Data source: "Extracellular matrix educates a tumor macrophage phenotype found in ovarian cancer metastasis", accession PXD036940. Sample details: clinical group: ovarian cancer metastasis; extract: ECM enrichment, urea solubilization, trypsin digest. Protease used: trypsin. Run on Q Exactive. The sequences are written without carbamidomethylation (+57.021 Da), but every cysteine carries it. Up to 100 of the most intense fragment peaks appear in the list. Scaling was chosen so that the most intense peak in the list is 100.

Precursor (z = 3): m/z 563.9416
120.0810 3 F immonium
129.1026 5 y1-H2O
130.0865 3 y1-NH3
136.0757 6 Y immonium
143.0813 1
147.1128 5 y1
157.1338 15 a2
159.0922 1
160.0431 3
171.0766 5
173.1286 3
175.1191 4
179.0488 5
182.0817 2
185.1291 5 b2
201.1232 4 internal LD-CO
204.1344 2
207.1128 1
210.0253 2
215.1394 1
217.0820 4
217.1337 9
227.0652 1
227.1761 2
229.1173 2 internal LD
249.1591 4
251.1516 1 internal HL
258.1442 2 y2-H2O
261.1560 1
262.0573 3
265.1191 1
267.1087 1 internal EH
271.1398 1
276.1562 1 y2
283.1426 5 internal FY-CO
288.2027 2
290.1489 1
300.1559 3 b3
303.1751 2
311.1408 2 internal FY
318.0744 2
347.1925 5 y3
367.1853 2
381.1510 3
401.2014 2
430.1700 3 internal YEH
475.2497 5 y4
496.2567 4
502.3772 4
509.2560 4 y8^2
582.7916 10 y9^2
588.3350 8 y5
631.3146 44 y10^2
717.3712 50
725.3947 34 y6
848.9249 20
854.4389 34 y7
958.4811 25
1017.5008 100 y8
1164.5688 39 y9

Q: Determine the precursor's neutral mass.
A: Applying (m/z − 1.00728) × 3 yields 1688.803 Da.

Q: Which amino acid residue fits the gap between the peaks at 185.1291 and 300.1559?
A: Observed difference: 115.0268. Matching residue: aspartate (D). Residue mass: 115.0269.

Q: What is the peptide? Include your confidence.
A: ALDEPFYEHLQAEK, probability 0.99

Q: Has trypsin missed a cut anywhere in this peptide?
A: No site was missed.

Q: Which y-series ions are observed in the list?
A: y1, y2, y3, y4, y5, y6, y7, y8, y9 and y10.